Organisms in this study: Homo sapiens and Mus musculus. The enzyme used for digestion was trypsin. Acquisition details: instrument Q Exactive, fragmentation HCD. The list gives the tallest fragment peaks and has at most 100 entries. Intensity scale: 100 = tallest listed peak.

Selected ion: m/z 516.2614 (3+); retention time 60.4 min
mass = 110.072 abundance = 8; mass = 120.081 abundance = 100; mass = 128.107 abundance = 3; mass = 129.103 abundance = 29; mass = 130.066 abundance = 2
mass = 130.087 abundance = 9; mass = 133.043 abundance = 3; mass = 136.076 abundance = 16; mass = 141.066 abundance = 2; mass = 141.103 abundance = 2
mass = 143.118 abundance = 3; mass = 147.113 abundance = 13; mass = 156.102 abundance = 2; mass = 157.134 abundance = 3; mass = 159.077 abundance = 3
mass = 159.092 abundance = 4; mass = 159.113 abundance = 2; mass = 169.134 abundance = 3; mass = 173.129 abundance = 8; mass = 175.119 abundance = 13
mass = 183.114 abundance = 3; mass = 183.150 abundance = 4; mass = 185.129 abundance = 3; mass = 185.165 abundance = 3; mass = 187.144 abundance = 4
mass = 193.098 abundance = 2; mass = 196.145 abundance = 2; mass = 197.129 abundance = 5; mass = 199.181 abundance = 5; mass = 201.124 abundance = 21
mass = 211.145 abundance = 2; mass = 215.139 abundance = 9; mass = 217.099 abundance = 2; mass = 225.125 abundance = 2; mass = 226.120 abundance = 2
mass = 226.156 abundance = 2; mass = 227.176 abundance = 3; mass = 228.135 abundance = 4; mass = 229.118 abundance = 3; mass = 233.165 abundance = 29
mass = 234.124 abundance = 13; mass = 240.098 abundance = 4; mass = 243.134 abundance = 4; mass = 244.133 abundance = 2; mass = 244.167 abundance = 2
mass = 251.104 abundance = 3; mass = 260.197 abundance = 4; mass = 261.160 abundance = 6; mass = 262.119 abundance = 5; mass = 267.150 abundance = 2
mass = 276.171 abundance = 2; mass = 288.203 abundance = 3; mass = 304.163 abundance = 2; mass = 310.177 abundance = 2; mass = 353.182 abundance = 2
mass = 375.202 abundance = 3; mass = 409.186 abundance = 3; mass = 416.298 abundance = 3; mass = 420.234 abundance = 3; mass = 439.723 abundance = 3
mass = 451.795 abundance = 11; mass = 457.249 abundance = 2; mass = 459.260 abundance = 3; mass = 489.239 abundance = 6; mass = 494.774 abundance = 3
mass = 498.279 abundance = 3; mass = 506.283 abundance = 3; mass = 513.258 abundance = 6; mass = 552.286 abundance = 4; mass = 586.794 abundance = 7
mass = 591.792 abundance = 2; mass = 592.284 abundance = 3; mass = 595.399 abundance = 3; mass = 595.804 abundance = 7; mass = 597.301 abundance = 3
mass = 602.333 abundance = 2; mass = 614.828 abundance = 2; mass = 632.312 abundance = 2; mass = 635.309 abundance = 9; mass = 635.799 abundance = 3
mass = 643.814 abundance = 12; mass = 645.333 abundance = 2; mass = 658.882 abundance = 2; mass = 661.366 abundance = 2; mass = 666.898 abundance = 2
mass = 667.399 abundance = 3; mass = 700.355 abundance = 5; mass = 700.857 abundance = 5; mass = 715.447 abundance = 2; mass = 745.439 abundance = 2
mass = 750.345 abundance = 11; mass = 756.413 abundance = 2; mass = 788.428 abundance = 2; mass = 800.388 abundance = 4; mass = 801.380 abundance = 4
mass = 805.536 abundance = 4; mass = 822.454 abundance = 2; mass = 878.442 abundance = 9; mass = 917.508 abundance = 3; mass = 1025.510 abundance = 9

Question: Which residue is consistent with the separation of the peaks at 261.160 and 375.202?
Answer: Taking the difference yields 114.042, in agreement with asparagine (N), residue mass 114.043.

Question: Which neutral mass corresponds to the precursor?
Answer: In daltons, 1545.762, from (m/z − 1.00728) × 3.

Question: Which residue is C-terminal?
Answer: K, that is, lysine.

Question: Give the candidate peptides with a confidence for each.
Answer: FLNFFKDNTC(cam)LK
Estimated probability: 99%
Not ruled out: none close

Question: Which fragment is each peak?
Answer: 147.113: y1 +K | 260.197: y2 +L | 750.345: y6 | 878.442: y7 +K | 439.723: y7++ | 1025.510: y8 +F | 513.258: y8++ | 586.794: y9++ +F | 643.814: y10++ +N | 700.355: y11++ +L | 261.160: b2 +FL | 375.202: b3 +N | 129.103: y1-H2O | 130.087: y1-NH3 | 233.165: a2 | 228.135: internal LN | 234.124: internal NF-CO | 262.119: internal NF | 276.171: internal FK | 409.186: internal NFF | 120.081: immonium F | 133.043: immonium C(cam) | 700.857: y11++ iso1

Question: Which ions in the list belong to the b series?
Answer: b2 and b3.

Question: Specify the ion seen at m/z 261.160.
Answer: For m/z 261.160, the assignment is b2: the first 2 residues (FL), charge 1+.

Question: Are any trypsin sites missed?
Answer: Cleavage did not occur after K6; the total is 1.

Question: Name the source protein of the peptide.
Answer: GDNF family receptor alpha-1 (GFRA1, P56159, Homo sapiens), residues 328 to 339; the same sequence is also encoded elsewhere (other genes: 1).